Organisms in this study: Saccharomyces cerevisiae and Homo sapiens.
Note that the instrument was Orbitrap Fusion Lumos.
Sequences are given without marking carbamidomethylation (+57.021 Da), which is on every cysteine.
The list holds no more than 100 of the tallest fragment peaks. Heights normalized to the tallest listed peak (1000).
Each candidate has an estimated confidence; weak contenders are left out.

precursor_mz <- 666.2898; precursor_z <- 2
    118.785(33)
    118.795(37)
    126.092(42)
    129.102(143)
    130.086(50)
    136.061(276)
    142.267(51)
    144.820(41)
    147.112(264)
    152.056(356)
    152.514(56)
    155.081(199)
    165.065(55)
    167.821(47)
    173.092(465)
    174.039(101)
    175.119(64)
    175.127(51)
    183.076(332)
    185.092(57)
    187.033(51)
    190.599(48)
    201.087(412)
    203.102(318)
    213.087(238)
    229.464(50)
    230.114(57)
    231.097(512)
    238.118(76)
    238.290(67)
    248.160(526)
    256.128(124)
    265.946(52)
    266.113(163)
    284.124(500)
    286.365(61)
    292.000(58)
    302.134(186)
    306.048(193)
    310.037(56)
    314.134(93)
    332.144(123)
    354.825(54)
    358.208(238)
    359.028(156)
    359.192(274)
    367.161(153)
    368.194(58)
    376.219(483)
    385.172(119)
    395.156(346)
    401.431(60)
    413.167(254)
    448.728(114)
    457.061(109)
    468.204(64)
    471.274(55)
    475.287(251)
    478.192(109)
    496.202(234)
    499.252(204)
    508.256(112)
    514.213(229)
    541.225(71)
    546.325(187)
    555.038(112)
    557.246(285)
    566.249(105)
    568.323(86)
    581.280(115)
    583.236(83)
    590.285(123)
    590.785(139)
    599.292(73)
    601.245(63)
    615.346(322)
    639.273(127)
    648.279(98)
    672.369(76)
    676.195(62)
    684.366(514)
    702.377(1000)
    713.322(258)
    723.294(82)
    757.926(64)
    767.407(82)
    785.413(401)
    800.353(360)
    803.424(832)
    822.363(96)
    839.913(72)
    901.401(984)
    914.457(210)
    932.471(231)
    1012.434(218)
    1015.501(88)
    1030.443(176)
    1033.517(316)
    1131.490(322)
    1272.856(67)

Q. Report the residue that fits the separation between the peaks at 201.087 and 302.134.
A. Observed difference: 101.047. Matching residue: threonine (T). Residue mass: 101.048.

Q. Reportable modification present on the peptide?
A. Yes, record phosphorylation on S7.

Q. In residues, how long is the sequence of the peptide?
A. Residues: 12.

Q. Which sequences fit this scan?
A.
1. EATETSS[+79.9663]AVQTK, 0.98

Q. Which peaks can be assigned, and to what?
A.
129.102  y1-H2O
130.086  y1-NH3
147.112  y1
173.092  a2
183.076  b2-H2O
201.087  b2
203.102  internal-TE-CO
213.087  internal-TE-H2O
230.114  internal-QT
231.097  internal-TE
248.160  y2
284.124  b3-H2O
302.134  b3
314.134  internal-TET-H2O
332.144  internal-TET
358.208  y3-H2O
359.192  y3-NH3
376.219  y3
413.167  b4-H2O
475.287  y4
514.213  b5-H2O
546.325  y5
557.246  y10-H2O^2
566.249  y10^2
601.245  b6-H2O
615.346  y6-H3PO4
702.377  y7-H3PO4
713.322  y6
800.353  y7
803.424  y8-H3PO4
901.401  y8
932.471  y9-H3PO4
1012.434  y9-H2O
1030.443  y9
1033.517  y10-H3PO4
1131.490  y10

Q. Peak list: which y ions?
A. y1, y2, y3, y4, y5, y6, y7, y8, y9 and y10.

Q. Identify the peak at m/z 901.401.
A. The signal at m/z 901.401 corresponds to y8, namely the last 8 residues (TSSAVQTK), charge 1+.

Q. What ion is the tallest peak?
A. m/z 702.377 is due to y7-H3PO4, that is, the last 7 residues (SSAVQTK), charge 1+ after loss of phosphoric acid.

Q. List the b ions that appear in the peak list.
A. b2 and b3.